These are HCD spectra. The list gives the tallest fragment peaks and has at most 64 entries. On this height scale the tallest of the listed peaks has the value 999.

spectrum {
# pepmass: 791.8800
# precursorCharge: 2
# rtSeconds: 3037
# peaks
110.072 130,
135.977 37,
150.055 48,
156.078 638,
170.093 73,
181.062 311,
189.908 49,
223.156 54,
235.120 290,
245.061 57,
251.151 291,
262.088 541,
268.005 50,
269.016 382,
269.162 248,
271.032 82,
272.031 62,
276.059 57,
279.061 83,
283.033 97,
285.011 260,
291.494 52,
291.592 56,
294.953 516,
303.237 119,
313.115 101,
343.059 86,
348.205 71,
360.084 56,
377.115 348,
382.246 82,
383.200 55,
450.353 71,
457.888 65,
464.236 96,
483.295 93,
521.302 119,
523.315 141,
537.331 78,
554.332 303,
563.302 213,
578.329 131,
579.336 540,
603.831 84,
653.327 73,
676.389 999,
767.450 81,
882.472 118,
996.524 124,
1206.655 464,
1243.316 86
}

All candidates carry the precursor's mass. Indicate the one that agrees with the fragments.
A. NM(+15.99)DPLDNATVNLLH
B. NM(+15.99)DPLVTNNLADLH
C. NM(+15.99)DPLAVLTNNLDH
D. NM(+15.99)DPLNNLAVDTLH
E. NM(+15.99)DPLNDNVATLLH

Which one? E, NM(+15.99)DPLNDNVATLLH.

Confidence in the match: 99%
Fragment assignments:
110.07 immonium H
156.08 y(1)
245.06 b(2)-NH3
251.15 y(2)-H2O
262.09 b(2)
269.16 y(2)
313.12 b(3)-CH4SO
360.08 b(3)-NH3
377.12 b(3)
382.25 y(3)
483.30 y(4)
554.33 y(5)
603.83 y(11)²⁺
653.33 int. PLNDNV
767.45 y(7)
882.47 y(8)
996.52 y(9)
1206.66 y(11)